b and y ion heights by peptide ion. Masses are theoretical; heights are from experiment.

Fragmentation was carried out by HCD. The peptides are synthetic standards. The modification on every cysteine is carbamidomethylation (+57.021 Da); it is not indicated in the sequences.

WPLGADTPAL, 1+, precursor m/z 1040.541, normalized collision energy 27
* 284.1393 -> 90 b2,
* 300.1918 -> 310 y3,
* 397.2234 -> 120 b3,
* 401.2395 -> 110 y4,
* 525.2820 -> 150 b5,
* 640.3090 -> 519 b6,
* 644.3250 -> 190 y7,
* 741.3566 -> 999 b7,
* 854.4618 -> 350 y9,
* 909.4465 -> 629 b9

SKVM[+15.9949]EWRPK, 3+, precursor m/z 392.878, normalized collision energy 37
* 147.1128 -> 160 y1,
* 216.1343 -> 390 b2,
* 244.1656 -> 430 y2,
* 293.6766 -> 90 y4++,
* 315.2027 -> 220 b3,
* 358.1979 -> 40 y5++,
* 400.2667 -> 490 y3,
* 431.7156 -> 130 y6++,
* 462.2381 -> 40 b4,
* 481.2498 -> 50 y7++,
* 545.2973 -> 30 y8++,
* 586.3460 -> 999 y4,
* 591.2807 -> 30 b5,
* 715.3886 -> 759 y5,
* 862.4240 -> 160 y6,
* 961.4924 -> 20 y7

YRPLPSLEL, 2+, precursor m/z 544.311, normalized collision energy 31
* 132.1019 -> 410 y1,
* 261.1445 -> 90 y2,
* 314.1843 -> 90 b5++,
* 320.1717 -> 160 b2,
* 357.7003 -> 60 b6++,
* 414.2423 -> 40 b7++,
* 478.7636 -> 50 b8++,
* 530.3085 -> 430 b4,
* 558.3134 -> 100 y5,
* 627.3613 -> 20 b5,
* 714.3933 -> 869 b6,
* 768.4502 -> 20 y7,
* 827.4774 -> 999 b7,
* 956.5200 -> 719 b8

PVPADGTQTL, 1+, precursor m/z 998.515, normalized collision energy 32
* 132.1019 -> 20 y1,
* 197.1284 -> 140 b2,
* 294.1812 -> 20 b3,
* 361.2082 -> 40 y3,
* 365.2183 -> 40 b4,
* 480.2453 -> 70 b5,
* 537.2667 -> 20 b6,
* 634.3043 -> 30 y6,
* 638.3144 -> 40 b7,
* 705.3414 -> 30 y7,
* 766.3730 -> 110 b8,
* 802.3941 -> 999 y8,
* 867.4207 -> 30 b9,
* 901.4625 -> 30 y9

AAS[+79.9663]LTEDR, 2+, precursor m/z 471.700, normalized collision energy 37
* 143.0815 -> 190 b2,
* 175.1190 -> 579 y1,
* 260.6217 -> 30 y4++,
* 290.1459 -> 380 y2,
* 310.0799 -> 70 b3,
* 419.1885 -> 240 y3,
* 520.2361 -> 999 y4,
* 633.3203 -> 240 y5,
* 800.3186 -> 20 y6